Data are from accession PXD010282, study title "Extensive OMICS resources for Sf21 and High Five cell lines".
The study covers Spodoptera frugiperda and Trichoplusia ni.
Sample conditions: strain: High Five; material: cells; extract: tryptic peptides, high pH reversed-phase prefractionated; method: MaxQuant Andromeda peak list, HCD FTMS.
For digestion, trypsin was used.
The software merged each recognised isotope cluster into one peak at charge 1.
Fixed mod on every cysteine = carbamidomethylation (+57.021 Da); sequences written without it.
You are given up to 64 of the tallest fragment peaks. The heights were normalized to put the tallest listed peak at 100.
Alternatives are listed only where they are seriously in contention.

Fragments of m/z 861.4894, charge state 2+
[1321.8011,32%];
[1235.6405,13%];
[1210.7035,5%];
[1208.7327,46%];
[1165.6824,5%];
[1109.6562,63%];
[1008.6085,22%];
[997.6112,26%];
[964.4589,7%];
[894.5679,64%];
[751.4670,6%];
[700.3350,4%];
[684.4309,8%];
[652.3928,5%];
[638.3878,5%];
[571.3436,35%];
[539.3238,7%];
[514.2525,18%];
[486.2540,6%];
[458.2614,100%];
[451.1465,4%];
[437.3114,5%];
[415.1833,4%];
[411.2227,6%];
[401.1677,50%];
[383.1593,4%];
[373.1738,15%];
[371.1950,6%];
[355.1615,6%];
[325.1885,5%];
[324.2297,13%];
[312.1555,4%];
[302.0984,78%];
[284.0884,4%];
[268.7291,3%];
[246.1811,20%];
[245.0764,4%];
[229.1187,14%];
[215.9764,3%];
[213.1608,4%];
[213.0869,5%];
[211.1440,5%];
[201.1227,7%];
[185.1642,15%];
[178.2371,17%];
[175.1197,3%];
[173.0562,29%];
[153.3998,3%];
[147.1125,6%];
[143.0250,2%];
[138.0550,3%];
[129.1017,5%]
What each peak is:
| m/z | ion |
|---|---|
| 458.2614 | y(4) |
| 302.0984 | b(3) |
| 894.5679 | y(8) |
| 1109.6562 | y(10) |
| 401.1677 | b(4) |
| 1208.7327 | y(11) |
| 571.3436 | y(5) |
| 1321.8011 | y(12) |
| 173.0562 | b(2) |
| 1008.6085 | y(9) |
| 246.1811 | y(2) |
| 514.2525 | b(5) |
| 373.1738 | a(4) |
| 185.1642 | VI-CO internal |
| 229.1187 | EV internal |
| 324.2297 | PLL internal |
| 684.4309 | y(6) |
| 201.1227 | VT internal |
| 147.1125 | y(1) |
| 486.2540 | a(5) |
| 437.3114 | PLLL internal |
| 129.1017 | y(1)-H2O |
| 213.0869 | PD internal |
| 211.1440 | PL internal |
| 325.1885 | NPL internal |
| 383.1593 | b(4)-H2O |
| 284.0884 | b(3)-H2O |
| 312.1555 | PDV internal |
| 245.0764 | DE internal |
| 213.1608 | VI internal |
Peptide call: GDEVIVTNPLLLPDVK
Estimated probability: 0.99
Alternatives: none found
PTMs: none; Elemental formula: C78H132N18O25; Calculated monoisotopic mass: 1720.9611 Da; Backbone bonds with an ion: 12 of 15; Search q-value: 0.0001